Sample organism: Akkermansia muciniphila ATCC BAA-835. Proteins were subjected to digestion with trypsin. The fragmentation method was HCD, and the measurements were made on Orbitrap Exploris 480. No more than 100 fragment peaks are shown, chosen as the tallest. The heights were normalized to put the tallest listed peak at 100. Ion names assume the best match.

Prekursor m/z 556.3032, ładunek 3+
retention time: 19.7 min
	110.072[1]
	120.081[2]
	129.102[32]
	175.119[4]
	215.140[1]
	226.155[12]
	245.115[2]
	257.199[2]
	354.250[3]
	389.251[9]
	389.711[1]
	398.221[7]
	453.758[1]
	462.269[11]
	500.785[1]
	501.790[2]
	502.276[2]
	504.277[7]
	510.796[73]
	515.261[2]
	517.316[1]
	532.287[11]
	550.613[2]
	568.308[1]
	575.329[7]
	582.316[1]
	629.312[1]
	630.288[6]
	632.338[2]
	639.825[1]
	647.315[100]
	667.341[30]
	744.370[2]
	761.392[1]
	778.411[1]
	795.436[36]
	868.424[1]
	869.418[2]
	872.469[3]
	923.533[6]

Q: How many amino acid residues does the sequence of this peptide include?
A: Residue count: 13.

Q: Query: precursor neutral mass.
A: Take the m/z, subtract 1.00728, multiply what remains by 3, and you get 1665.888 Da.

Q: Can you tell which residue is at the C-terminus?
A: Residue: arginine (R).

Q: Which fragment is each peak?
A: 175.12 (y1) | 389.25 (y3) | 504.28 (y4) | 667.34 (y5) | 795.44 (y6) | 398.22 (y6++) | 923.53 (y7) | 462.27 (y7++) | 510.80 (y8++) | 568.31 (y9++) | 532.29 (b4) | 647.32 (b5) | 744.37 (b6) | 872.47 (b7) | 500.79 (b8++) | 582.32 (b9++) | 639.83 (b10++) | 778.41 (y6-NH3) | 389.71 (y6-NH3++) | 453.76 (y7-NH3++) | 501.79 (y8-H2O++) | 515.26 (b4-NH3) | 630.29 (b5-NH3) | 215.14 (internal LT) | 226.16 (internal PK) | 257.20 (internal KK) | 354.25 (internal PKK) | 517.32 (internal PKKY) | 632.34 (internal PKKYD) | 120.08 (imm(F))

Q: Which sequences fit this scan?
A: RLFDDPKKYDLTR
Reliability: 0.99

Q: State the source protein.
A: DNA-directed RNA polymerase subunit beta (rpoB, B2UQY2), residues 319 to 331.

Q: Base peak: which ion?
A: The ion observed at m/z 647.315 is b5. It represents the first 5 residues (RLFDD), charge 1+.

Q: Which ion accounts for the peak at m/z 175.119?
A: At m/z 175.119: y1, corresponding to the last residue (R), charge 1+.

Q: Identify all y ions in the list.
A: y1, y3, y4, y5, y6, y7, y8 and y9.